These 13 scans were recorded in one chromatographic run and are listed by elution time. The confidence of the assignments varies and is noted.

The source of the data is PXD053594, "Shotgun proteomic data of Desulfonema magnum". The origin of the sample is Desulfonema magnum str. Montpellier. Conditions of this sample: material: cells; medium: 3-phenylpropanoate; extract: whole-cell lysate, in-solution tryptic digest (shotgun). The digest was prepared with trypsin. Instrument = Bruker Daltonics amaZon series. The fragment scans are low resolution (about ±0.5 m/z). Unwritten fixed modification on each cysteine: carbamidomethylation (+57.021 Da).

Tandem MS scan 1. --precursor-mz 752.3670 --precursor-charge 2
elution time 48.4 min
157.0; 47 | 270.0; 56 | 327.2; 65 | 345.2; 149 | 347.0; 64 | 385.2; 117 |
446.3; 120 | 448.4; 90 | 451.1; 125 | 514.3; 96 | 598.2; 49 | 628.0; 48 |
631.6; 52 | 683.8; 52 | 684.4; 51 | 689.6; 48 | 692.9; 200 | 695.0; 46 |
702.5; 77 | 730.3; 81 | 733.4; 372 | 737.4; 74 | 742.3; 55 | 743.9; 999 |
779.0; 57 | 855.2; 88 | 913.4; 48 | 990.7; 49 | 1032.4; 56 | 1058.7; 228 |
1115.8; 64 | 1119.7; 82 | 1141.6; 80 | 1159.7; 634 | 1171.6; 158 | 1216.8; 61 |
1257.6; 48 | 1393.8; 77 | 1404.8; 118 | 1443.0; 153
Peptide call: RLDELSSQETPKT, probability 99%
Monoisotopic mass: 1502.7577 Da
Explained peaks:
precursor-H2O++: 743.9
b10: 1159.7
b9: 1058.7
b12++: 692.9
y3: 345.2
y4: 446.3
b3: 385.2
b4: 514.3
y10: 1119.7
b10-H2O: 1141.6
y3-H2O: 327.2
y11-H2O: 1216.8
y9: 990.7

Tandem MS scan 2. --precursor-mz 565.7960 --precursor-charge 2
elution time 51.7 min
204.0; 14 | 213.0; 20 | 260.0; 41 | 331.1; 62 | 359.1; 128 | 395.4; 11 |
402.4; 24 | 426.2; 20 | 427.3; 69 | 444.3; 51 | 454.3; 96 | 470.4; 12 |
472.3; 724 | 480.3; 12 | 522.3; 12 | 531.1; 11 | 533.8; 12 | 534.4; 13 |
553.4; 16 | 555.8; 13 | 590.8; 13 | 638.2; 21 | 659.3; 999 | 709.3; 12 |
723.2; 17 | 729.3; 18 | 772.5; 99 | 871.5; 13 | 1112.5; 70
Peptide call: KIDDQEAALK, probability 80% or another sequence or form, probability 20%
Explained peaks:
y6: 659.3
b4: 472.3
a7: 772.5
b4-H2O: 454.3
b8-H2O++: 427.3
y3: 331.1
a4: 444.3
y2: 260.0
y4: 402.4
b6: 729.3

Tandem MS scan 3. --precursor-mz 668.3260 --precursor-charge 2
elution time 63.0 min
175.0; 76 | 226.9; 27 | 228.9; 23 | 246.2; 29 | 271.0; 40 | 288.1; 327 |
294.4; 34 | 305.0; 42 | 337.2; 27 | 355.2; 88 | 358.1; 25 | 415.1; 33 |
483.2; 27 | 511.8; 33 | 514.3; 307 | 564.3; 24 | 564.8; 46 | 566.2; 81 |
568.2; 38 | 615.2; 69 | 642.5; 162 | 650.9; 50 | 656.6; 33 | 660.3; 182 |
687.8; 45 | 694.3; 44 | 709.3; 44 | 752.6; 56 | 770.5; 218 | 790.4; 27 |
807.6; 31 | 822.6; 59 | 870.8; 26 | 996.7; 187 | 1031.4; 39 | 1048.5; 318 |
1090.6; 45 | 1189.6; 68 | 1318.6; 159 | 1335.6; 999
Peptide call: (-17.03)-QPMPEQKPEIR, probability 90%
Monoisotopic mass: 1334.6653 Da
Explained peaks:
y2: 288.1
b9: 1048.5
y4: 514.3
y6: 770.5
y8: 996.7
precursor-NH3++: 660.3
y5: 642.5
b5: 566.2
y1: 175.0
b7: 822.6
y6-H2O: 752.6
b6: 694.3
b9-NH3: 1031.4
y9++: 564.3

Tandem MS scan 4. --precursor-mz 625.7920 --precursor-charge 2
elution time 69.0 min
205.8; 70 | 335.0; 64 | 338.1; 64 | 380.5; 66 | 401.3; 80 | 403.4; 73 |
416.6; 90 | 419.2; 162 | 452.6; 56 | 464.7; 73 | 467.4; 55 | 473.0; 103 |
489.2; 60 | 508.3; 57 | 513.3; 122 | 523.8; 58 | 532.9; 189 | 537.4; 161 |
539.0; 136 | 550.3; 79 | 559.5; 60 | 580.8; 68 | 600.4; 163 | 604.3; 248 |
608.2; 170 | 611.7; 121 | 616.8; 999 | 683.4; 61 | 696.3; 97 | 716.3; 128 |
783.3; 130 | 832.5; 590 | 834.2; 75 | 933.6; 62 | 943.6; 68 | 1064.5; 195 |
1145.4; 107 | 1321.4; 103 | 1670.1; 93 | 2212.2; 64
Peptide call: VSMTPAGVETMK, probability 80% or another sequence or form, probability 20%
Explained peaks:
precursor-H2O++: 616.8
y8: 832.5
y10: 1064.5
y10++: 532.9
b4: 419.2
y8++: 416.6
b4-H2O: 401.3
y9: 933.6
y10-H2O++: 523.8
y4: 508.3
y9++: 467.4

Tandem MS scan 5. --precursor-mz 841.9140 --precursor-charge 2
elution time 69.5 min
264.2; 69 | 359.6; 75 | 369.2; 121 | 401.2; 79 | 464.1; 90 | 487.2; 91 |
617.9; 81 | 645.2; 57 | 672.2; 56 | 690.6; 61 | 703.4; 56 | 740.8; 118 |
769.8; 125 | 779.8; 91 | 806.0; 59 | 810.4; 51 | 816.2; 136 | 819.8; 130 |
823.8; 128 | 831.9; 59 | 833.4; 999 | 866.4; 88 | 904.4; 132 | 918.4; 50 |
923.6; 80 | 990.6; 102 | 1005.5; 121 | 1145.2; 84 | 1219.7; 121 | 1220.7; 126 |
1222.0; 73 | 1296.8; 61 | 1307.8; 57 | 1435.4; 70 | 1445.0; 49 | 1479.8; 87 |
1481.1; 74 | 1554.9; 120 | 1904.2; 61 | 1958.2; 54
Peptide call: KGYDTLTATSGAEALGK, probability 90%
Monoisotopic mass: 1681.8523 Da
Explained peaks:
y10: 904.4
y13: 1219.7
y11: 1005.5
y16: 1554.9
b4: 464.1
b15: 1479.8
a9: 923.6
y7: 645.2

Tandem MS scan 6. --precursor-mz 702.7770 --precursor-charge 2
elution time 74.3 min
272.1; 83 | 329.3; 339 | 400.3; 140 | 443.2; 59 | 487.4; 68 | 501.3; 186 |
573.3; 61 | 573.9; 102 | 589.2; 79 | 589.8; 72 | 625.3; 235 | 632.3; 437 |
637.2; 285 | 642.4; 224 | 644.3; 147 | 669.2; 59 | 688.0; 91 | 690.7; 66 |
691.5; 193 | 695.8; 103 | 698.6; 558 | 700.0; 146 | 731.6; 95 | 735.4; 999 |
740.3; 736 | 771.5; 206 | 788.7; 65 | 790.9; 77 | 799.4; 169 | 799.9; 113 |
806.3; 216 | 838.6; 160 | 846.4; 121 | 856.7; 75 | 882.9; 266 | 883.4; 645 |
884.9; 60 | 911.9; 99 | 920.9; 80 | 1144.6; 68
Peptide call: no confident match

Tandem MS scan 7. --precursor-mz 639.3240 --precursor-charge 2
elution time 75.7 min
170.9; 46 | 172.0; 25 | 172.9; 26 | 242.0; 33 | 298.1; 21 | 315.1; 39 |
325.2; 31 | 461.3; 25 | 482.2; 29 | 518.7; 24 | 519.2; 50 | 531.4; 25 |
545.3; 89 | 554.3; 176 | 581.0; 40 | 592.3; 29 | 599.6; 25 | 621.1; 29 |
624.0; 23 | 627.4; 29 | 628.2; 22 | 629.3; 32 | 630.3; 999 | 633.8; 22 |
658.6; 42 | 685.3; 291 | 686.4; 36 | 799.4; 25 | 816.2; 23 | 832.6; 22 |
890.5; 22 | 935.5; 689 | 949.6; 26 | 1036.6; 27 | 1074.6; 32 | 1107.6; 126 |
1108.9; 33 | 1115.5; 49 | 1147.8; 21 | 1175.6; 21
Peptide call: AVATPDMMGTVGK, probability 99%
Monoisotopic mass: 1276.6155 Da
Explained peaks:
precursor-H2O++: 630.3
y9: 935.5
y11++: 554.3
y11: 1107.6
y11-H2O++: 545.3
b3: 242.0
b11: 1074.6
b4-H2O: 325.2
y6: 592.3
y10: 1036.6
b8-H2O: 799.4
y5: 461.3

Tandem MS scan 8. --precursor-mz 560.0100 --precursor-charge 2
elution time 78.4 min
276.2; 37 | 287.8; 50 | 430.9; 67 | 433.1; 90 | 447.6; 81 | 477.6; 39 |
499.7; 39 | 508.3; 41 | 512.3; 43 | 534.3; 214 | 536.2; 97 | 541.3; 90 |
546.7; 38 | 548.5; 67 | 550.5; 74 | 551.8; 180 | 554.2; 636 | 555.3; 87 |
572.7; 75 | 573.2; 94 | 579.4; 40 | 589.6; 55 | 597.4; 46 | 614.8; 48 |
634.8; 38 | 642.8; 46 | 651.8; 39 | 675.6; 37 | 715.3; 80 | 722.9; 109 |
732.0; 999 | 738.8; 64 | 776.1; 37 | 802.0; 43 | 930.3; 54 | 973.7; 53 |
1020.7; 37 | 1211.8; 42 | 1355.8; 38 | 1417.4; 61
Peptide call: no reliable match

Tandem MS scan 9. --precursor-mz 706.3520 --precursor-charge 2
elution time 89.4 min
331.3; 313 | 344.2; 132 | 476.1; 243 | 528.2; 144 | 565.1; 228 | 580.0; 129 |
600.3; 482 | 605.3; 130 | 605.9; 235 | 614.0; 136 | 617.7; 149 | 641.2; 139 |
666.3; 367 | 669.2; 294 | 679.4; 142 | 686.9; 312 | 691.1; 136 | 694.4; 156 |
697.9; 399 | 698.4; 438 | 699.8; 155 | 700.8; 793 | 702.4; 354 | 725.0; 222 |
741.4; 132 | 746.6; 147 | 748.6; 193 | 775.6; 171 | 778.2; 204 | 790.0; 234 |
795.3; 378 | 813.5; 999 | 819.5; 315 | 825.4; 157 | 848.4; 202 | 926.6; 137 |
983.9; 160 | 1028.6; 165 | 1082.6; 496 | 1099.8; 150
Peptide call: ADQNGIFTYASPK, probability 80% or another sequence or form, probability 20%
Explained peaks:
y7: 813.5
y6: 666.3
y3: 331.3
y8: 926.6

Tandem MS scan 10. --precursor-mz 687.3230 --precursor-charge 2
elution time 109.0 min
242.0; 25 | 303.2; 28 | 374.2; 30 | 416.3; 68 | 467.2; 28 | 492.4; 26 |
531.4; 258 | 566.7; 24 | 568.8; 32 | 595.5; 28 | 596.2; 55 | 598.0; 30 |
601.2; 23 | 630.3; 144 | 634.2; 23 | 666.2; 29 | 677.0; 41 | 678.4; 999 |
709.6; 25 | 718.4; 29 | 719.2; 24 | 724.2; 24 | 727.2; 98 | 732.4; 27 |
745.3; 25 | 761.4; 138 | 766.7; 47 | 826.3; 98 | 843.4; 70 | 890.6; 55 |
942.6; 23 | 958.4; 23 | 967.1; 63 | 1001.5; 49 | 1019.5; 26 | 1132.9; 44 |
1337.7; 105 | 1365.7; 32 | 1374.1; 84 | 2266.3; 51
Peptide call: unassigned

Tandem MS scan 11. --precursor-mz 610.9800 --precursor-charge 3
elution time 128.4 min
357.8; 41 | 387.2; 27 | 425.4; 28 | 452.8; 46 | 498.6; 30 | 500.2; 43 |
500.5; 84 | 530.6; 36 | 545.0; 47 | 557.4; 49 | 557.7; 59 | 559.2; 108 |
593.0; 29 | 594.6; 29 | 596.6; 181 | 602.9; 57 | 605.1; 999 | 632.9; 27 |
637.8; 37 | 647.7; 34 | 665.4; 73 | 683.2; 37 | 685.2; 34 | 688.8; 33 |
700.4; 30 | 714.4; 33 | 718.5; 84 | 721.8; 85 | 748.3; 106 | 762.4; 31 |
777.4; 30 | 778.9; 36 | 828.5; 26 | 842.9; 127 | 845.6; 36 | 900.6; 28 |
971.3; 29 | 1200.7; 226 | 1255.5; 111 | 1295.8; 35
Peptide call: DKEEIVQGTLDTILEK, probability 90%
Monoisotopic mass: 1829.9622 Da
Explained peaks:
precursor-H2O+++: 605.1
a11: 1200.7
b15++: 842.9
y10++: 559.2
b13++ or y13-NH3++: 721.8
y6: 718.5
b10++: 557.7
b6++: 357.8
b6: 714.4
y6-H2O: 700.4

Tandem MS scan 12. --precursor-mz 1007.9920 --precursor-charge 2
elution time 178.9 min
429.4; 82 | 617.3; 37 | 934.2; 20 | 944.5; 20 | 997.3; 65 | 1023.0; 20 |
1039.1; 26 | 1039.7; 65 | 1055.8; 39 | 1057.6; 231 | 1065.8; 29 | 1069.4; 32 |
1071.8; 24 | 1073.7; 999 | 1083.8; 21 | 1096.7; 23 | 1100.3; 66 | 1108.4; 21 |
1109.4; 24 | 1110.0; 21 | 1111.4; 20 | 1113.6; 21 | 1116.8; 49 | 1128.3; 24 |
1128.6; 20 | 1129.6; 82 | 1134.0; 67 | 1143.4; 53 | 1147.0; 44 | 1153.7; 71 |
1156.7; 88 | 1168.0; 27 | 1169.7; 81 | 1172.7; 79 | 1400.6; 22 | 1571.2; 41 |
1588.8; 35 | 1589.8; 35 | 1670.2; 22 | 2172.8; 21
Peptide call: none found

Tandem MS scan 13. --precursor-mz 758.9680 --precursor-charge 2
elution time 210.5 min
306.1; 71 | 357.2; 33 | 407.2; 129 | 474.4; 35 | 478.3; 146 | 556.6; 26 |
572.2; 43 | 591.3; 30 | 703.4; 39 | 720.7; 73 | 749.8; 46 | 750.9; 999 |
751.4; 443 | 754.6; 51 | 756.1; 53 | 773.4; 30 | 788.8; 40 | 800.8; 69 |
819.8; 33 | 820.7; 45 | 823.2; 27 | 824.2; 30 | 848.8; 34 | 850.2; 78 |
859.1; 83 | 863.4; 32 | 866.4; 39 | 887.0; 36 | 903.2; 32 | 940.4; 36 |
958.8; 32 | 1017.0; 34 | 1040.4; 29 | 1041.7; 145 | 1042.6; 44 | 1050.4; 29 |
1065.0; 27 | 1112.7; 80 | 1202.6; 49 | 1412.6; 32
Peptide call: unassigned